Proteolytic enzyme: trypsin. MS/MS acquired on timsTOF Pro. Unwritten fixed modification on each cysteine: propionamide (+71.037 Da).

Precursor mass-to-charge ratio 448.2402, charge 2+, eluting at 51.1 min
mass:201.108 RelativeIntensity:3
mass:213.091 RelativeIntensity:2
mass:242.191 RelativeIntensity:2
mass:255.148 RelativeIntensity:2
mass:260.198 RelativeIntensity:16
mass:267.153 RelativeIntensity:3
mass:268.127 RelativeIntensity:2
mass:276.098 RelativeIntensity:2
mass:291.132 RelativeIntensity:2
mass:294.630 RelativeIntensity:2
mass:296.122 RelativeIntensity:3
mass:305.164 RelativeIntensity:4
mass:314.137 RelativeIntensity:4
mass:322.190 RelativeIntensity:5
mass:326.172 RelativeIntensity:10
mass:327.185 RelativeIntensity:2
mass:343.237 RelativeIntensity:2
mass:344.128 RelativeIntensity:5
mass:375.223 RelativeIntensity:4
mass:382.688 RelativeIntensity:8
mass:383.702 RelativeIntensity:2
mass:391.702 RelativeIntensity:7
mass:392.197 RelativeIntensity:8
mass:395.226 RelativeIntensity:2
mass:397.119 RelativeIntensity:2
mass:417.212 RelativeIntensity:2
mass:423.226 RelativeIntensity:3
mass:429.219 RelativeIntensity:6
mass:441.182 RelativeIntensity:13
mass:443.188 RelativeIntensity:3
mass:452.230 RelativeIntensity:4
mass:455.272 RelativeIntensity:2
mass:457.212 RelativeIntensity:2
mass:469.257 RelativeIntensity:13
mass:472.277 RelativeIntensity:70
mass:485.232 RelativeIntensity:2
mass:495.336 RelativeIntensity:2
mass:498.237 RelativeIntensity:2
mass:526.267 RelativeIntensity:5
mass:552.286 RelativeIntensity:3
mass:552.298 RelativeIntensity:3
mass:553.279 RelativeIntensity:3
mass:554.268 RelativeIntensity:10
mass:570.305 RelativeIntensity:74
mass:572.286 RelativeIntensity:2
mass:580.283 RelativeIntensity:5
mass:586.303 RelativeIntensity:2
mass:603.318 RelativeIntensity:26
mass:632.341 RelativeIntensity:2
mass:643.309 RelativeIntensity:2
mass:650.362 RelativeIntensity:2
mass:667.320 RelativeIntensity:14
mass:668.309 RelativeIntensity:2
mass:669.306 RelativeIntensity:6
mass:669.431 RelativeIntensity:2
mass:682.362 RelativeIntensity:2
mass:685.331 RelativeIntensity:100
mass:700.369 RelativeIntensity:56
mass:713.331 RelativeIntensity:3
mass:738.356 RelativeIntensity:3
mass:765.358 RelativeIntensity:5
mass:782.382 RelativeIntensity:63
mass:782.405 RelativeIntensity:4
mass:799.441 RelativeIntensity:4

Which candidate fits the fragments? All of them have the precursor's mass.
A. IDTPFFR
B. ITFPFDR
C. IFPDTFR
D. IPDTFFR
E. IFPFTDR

The answer is IPDTFFR, option D. b and y ions matched in the spectrum: 4 for A, 2 for B, 3 for C, 7 for D and 2 for E.

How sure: 99%
Assigned peaks:
ion	m/z
y5	685.331
y4	570.305
y6	782.382
y5-H2O	667.320
y3	469.257
b3	326.172
y6-H2O(2+)	382.688
y6(2+)	391.702
y6-NH3	765.358
y2	322.190
y2-NH3	305.164
int(PDT)	314.137
y3-NH3	452.230
int(PDT-H2O)	296.122
y4-H2O	552.298
y4-NH3	553.279
y5-NH3	668.309